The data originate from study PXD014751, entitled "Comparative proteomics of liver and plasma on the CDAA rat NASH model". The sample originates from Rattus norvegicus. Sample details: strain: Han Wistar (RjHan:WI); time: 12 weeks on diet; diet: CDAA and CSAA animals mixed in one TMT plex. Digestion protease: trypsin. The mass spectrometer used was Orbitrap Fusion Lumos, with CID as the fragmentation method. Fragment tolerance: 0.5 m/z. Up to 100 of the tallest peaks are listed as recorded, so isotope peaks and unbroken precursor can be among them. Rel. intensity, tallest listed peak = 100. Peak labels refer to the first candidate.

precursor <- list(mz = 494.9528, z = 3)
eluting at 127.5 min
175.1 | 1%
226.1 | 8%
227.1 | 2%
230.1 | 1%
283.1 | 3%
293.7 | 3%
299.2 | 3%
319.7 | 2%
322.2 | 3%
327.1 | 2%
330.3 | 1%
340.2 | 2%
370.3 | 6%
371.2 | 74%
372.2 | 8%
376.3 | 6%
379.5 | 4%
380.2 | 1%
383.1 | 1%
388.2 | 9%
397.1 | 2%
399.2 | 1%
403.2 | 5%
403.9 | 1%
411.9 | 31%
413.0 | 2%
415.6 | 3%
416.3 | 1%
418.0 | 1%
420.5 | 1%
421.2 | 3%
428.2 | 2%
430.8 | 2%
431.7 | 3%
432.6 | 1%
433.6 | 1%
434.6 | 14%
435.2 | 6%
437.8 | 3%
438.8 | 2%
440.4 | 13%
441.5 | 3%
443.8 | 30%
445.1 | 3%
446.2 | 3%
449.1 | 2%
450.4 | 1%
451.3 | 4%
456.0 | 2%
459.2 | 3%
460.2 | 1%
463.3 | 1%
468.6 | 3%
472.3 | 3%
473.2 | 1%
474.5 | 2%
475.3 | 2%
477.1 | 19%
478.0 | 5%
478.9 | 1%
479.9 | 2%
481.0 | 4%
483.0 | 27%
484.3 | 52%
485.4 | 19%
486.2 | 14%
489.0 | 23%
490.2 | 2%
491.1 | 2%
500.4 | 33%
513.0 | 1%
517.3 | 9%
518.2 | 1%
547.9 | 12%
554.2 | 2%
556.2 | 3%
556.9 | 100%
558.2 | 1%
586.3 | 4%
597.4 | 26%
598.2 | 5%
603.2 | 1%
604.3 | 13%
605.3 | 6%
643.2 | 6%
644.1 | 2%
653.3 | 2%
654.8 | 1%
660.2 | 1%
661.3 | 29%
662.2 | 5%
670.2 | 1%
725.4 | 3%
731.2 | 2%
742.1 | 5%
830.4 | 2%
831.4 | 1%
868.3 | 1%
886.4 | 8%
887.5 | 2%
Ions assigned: 371.2 y3+ +PVR | 484.3 y4+ +L | 597.4 y5+ +L | 299.2 y5++ | 725.4 y6+ +Q | 411.9 y7++ +P | 440.4 y8++ +G | 446.2 b2+ +[TMT6plex]-SE | 517.3 b3+ +A | 604.3 b4+ +S | 661.3 b5+ +G | 886.4 b7+ +PQ | 443.8 b7++ | 500.4 b8++ +L | 556.9 b9++ +L | 586.3 b4-H2O+ | 434.6 b7-H2O++ | 547.9 b9-H2O++ | 489.0 precursor-H2O+++ | 372.2 y3+ isotope | 485.4 y4+ isotope | 518.2 b3+ isotope | 598.2 y5+ isotope | 662.2 b5+ isotope | 887.5 b7+ isotope
Shortlist:
* [TMT6plex]-SEASGPQLLPVR	0.99
Modified residues: a TMT 6/10/11-plex tag on the N-terminus; Chemical formula: C62[13C]4H112N17[15N]O20; Calculated mass: 1481.8405 Da; Explained intensity: 68%; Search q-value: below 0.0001; Protein match: NAD kinase 2, mitochondrial (Nadk2, Q1HCL7); Species: Rattus norvegicus; Precursor neutral mass: 1481.837 Da